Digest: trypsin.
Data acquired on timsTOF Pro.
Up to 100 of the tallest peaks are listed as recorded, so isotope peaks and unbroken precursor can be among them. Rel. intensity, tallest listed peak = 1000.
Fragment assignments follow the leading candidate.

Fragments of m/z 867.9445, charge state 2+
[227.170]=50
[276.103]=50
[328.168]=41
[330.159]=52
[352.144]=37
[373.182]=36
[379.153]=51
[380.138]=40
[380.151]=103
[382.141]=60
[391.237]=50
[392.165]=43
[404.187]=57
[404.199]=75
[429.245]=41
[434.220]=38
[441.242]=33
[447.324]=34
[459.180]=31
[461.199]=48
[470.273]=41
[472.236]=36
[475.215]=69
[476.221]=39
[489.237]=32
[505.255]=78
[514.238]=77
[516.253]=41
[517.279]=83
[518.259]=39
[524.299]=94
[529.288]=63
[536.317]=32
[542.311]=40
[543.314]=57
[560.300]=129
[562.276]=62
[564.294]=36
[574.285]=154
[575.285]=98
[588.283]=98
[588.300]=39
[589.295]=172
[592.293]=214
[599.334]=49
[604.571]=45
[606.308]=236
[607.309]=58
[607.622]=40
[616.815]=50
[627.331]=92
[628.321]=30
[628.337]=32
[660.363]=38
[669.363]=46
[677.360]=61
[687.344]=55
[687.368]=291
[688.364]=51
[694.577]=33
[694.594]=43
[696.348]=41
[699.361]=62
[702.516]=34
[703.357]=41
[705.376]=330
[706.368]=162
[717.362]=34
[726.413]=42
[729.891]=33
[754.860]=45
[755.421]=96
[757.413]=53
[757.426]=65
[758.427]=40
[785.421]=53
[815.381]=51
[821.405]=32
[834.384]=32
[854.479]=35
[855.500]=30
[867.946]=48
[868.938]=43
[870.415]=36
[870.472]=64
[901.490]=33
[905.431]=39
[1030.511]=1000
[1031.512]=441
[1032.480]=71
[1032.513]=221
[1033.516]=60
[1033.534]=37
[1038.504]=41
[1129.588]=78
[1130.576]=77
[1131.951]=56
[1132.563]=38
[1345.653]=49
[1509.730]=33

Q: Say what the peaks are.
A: y2 276.103, y3 404.199, y4 517.279, y5 703.357, y6 834.384, y8 1030.511, y9 1129.588, y11 1345.653, y12^2 754.860, b2 227.170, b4 505.255, b5 606.308, b6 705.376, b8 901.490, b5-H2O 588.300, b6-H2O 687.368, prec^2 867.946, int. PVM 328.168, int. PVMWL 627.331, int. PVMWLK 755.421, b5+i 607.309, int. PVMWL+i 628.337, y8+i 1031.512, y8+2i 1032.513, y8+3i 1033.516

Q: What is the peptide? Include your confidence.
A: ILYDTVPVMWLKPC(+57.02) (99%)